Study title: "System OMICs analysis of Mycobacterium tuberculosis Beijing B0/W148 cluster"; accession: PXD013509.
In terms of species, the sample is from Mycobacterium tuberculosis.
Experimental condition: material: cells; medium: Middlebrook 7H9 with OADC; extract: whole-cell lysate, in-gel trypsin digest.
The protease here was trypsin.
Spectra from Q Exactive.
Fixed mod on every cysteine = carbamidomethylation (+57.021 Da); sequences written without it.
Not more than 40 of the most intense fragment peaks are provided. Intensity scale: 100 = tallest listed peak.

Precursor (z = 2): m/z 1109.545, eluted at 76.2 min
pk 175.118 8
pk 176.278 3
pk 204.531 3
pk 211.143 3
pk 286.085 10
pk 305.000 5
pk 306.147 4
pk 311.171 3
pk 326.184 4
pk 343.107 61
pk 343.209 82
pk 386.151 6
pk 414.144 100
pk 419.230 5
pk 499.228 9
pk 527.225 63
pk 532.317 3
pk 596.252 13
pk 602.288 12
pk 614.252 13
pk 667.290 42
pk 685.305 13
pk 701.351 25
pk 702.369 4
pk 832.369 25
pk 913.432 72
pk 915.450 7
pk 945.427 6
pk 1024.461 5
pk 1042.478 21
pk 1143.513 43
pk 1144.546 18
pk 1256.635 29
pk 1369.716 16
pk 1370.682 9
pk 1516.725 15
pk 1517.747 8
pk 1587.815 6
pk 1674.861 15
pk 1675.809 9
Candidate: CAAGAISAFLLTEPDVGSDPAR (prob. 99%)
Modifications: only the fixed ones | Molecular formula: C95H152N26O33S | Calculated monoisotopic mass: 2217.0736 Da | Matched intensity: 44% | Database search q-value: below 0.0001 | Protein match: Probable acyl-CoA dehydrogenase FadE10 (fadE10, P9WQF7) | Measured neutral mass: 2217.075 Da | Order not fixed by the main ion series: C1-I6, A8-F9, P14-D15, G17-D19, P20-A21
Marked peaks:
pk 175.118 8 <y1+>
pk 176.278 3 <?>
pk 204.531 3 <?>
pk 211.143 3 <?>
pk 286.085 10 <?>
pk 305.000 5 <?>
pk 306.147 4 <internal SAF>
pk 311.171 3 <?>
pk 326.184 4 <y3-NH3+>
pk 343.107 61 <?>
pk 343.209 82 <y3+>
pk 386.151 6 <?>
pk 414.144 100 <?>
pk 419.230 5 <internal ISAF>
pk 499.228 9 <?>
pk 527.225 63 <?>
pk 532.317 3 <?>
pk 596.252 13 <?>
pk 602.288 12 <y6+>
pk 614.252 13 <?>
pk 667.290 42 <?>
pk 685.305 13 <?>
pk 701.351 25 <y7+>
pk 702.369 4 <?>
pk 832.369 25 <?>
pk 913.432 72 <y9+>
pk 915.450 7 <?>
pk 945.427 6 <?>
pk 1024.461 5 <y10-H2O+>
pk 1042.478 21 <y10+>
pk 1143.513 43 <y11+>
pk 1144.546 18 <?>
pk 1256.635 29 <y12+>
pk 1369.716 16 <y13+>
pk 1370.682 9 <?>
pk 1516.725 15 <?>
pk 1517.747 8 <b15+>
pk 1587.815 6 <y15+>
pk 1674.861 15 <y16+>
pk 1675.809 9 <?>